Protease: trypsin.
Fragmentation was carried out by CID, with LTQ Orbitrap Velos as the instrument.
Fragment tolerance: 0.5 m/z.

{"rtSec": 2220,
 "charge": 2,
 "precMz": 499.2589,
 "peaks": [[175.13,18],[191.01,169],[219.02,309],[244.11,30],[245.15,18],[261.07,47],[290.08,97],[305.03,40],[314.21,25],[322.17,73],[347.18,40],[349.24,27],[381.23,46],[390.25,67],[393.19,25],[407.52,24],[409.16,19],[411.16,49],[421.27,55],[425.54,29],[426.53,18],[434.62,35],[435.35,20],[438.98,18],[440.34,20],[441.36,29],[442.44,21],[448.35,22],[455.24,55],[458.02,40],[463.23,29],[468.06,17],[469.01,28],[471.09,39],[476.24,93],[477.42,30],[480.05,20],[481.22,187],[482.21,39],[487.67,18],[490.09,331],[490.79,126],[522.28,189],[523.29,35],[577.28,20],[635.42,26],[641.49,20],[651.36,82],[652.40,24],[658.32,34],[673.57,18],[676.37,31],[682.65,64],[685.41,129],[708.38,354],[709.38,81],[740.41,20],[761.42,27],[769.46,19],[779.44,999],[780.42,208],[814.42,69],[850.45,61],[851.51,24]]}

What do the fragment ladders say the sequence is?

With m/z 499.2589 and charge 2+, the precursor has a neutral mass of 996.503 Da.

y ladder as read from the C-terminus, with water plus a proton (19.018) as the base:
y1 175.13: +156.11 = R
y2 322.17: +147.04 = F
y3 421.27: +99.10 = V
y4 522.28: +101.01 = T
y5 651.36: +129.08 = E
y6 708.38: +57.02 = G
y7 779.44: +71.06 = A
y8 850.45: +71.01 = A
Subtract the last y ion from the whole peptide (MH+): 147.06 = F

Beginning at a proton (1.007), read the b ions from the N-terminus:
b2 219.02: +218.01 = possibly A + F, or A + M(+15.99), or C + D, or M + S (order not shown)
b3 290.08: +71.06 = A
b4 347.18: +57.10 = G
b5 476.24: +129.06 = E
b6 577.28: +101.04 = T
b7 676.37: +99.09 = V
Step from the final b ion to the whole peptide (MH+ - H2O): 303.13 = possibly F + R, or M(+15.99) + R (order not shown)

Record: peptide FAAGETVFR, matched; mass 996.503 Da, calculated.

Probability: 0.99
Annotated peaks:
m/z 779.44: y7+
m/z 708.38: y6+
m/z 490.09: precursor-H2O++
m/z 219.02: b2+
m/z 780.42: y7+ isotope
m/z 522.28: y4+
m/z 191.01: a2+
m/z 290.08: b3+
m/z 476.24: b5+
m/z 651.36: y5+
m/z 709.38: y6+ isotope
m/z 322.17: y2+
m/z 390.25: y7++
m/z 850.45: y8+
m/z 421.27: y3+
m/z 347.18: b4+
m/z 523.29: y4+ isotope
m/z 658.32: b7-H2O+
m/z 676.37: b7+
m/z 477.42: b5+ isotope
m/z 761.42: y7-H2O+
m/z 652.40: y5+ isotope
m/z 851.51: y8+ isotope
m/z 577.28: b6+
m/z 175.13: y1+